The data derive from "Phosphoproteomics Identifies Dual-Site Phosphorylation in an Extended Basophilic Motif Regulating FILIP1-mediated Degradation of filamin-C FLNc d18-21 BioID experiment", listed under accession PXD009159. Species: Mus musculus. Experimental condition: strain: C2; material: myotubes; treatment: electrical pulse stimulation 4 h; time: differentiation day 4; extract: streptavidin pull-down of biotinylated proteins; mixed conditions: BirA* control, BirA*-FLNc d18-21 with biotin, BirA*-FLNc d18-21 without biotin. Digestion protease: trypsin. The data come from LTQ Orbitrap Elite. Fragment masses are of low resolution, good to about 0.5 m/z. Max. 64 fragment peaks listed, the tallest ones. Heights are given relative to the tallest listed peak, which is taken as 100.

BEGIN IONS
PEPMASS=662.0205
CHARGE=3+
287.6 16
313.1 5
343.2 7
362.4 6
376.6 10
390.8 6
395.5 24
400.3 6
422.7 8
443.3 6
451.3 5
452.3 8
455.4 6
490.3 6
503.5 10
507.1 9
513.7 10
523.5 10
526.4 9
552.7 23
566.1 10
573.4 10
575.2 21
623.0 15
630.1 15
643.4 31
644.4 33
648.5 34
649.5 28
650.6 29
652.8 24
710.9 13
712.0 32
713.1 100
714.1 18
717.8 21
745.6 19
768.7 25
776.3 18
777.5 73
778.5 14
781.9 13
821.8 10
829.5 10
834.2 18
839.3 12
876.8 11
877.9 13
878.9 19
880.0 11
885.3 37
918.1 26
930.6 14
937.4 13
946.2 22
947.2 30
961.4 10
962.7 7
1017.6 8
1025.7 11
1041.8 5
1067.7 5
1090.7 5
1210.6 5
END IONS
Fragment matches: {"713.1": "y(14) 2+", "777.5": "y(15) 2+", "648.5": "y(12) 2+", "834.2": "y(16) 2+", "877.9": "y(17) 2+", "1025.7": "y(9)", "573.4": "y(5)", "513.7": "y(9) 2+"}
Peptide matches:
1. ETSLEGATAVPLEIPPSHK[Label:13C(6)15N(2)] - medium, 70%
Neutral mass: 1983.040 Da